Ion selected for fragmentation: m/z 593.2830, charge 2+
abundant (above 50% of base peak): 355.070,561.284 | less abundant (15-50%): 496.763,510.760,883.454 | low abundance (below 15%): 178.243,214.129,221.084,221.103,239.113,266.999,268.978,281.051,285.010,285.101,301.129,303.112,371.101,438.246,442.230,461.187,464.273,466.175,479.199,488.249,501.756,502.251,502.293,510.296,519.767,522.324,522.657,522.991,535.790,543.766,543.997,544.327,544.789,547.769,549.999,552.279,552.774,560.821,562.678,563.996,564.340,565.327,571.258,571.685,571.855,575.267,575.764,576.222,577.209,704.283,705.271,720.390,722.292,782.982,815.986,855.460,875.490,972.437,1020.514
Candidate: GRHIQQYHM(ox)
Match confidence: 0.99
Also possible: n/a
Modified residues: oxidation on M9
Error: +0.5 ppm
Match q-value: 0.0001
Source protein: Protein OS-9 (OS9, Q13438)
Location: 125-133
Neutral mass: 1184.551 Da
Annotated peaks: 214.129 b2, 239.113 y2-CH4SO, 285.101 y2-H2O, 303.112 y2, 442.230 b7++, 464.273 b4, 466.175 y3, 501.756 b8-H2O++, 502.251 b8-NH3++, 510.760 b8++, 561.284 p-CH4SO++, 576.222 y4-H2O, 577.209 y4-NH3, 705.271 y5-NH3, 720.390 b6, 722.292 y5, 855.460 a7, 883.454 b7, 972.437 y7, 1020.514 b8

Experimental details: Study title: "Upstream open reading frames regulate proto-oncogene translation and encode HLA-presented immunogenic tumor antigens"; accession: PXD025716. Species sampled: Homo sapiens. Experimental condition: material: CD34-enriched hematopoietic progenitor cells from mobilized blood; clinical group: benign (no hematological malignancy); extract: HLA class I peptides (W6/32 immunoaffinity); method: nano-LC-MS/MS, Orbitrap Fusion Lumos, CID, positive. Digestion protocol: none (no protease). Ions fragmented via CID.